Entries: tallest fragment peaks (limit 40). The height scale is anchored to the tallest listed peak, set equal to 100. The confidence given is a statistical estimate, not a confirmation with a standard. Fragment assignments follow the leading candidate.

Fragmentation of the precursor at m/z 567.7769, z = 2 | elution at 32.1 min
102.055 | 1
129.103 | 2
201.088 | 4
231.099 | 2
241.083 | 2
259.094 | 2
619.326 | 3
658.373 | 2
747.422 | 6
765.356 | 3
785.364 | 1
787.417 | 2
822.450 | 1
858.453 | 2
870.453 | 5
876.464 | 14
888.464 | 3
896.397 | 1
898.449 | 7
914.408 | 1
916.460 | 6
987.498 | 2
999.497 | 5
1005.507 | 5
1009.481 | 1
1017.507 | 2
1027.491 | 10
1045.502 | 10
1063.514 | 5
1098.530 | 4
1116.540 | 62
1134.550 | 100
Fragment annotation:
  619.326 y5
  747.422 y6
  876.464 y7
  1005.507 y8
  259.094 b2
  916.460 b7
  1045.502 b8
  201.088 y2-H2O
  858.453 y7-H2O
  987.498 y8-H2O
  241.083 b2-H2O
  785.364 b6-H2O
  898.449 b7-H2O
  1027.491 b8-H2O
  102.055 a1
  231.099 a2
  888.464 a7
  1017.507 a8
  1134.550 precursor
Best candidate: EEEKRMLEA
Chance of being right: 99%
Precursor error: +0.5 ppm | Matched intensity: 66% | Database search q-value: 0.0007 | Protein match: Mitotic spindle assembly checkpoint protein MAD1 (MAD1L1, Q9Y6D9) | Taxon: Homo sapiens | Order taken from the database: R5-L7

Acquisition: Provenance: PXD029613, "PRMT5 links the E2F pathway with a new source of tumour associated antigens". Material from Homo sapiens was analysed. Immunopeptidomics of HLA class I peptides from HCT116 colon cancer cells treated with the PRMT5 inhibitor T1-44 or DMSO vehicle. The aim is to find retained-intron-derived peptides presented on MHC class I after PRMT5 inhibition. Experimental condition: strain: HCT116; material: colon cancer cells. Undigested sample; no protease applied. Note that the instrument was Orbitrap Fusion Lumos.